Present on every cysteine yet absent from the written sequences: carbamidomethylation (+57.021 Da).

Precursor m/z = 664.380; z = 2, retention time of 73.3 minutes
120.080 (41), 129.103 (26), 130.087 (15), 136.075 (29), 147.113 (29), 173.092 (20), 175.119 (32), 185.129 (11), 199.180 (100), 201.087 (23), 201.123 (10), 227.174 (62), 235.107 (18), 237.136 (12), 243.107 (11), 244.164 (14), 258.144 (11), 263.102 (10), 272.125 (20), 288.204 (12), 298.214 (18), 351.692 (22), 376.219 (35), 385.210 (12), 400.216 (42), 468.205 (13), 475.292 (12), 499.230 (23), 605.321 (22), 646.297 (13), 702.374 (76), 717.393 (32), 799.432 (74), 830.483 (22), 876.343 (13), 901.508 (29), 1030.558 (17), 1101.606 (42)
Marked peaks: y1-H2O 129.103; y1-NH3 130.087; y1 147.113; AE-CO internal 173.092; LA internal 185.129; a2 199.180; AE internal 201.087; VT internal 201.123; b2 227.174; y2-NH3 258.144; AEA internal 272.125; b3 298.214; y3 376.219; LAEA internal 385.210; y4 475.292; y6 717.393; y7 830.483; y8 901.508; y9 1030.558; y10 1101.606
Leading candidate: LLAEALNQVTQK - 0.99
Mods: none; Protein's organism: Rattus norvegicus; Precursor neutral mass: 1326.745 Da; Order taken from the database: N7-Q8, T10-Q11

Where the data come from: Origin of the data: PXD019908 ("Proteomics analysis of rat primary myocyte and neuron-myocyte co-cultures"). In terms of species, the sample is from Rattus norvegicus. The sample: material: neonatal cardiomyocyte and sympathetic neuron co-culture cells; treatment: co-culture with sympathetic stellate neurons. Digestion: trypsin. The mass spectrometer used for acquisition was Q Exactive.